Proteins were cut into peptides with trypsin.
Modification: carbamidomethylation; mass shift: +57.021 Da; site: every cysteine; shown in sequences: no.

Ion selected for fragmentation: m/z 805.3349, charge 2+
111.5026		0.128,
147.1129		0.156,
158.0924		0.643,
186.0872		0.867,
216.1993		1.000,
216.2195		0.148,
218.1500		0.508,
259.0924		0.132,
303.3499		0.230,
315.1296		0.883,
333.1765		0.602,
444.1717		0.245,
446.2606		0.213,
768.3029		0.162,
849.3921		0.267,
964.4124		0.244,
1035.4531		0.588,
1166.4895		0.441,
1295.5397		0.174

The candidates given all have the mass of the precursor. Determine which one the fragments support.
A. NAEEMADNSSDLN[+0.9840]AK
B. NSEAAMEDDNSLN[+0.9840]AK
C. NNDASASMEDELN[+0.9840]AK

It is A, NAEEMADNSSDLN[+0.9840]AK. Matched b and y ions per candidate: 12 for A, 4 for B and 4 for C.

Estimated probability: 99%
Peak annotations:
| m/z | ion |
|---|---|
| 147.1129 | y1 |
| 158.0924 | a2 |
| 186.0872 | b2 |
| 218.1500 | y2 |
| 259.0924 | internal EE |
| 315.1296 | b3 |
| 333.1765 | y3 |
| 444.1717 | b4 |
| 446.2606 | y4 |
| 849.3921 | y8 |
| 964.4124 | y9 |
| 1035.4531 | y10 |
| 1166.4895 | y11 |
| 1295.5397 | y12 |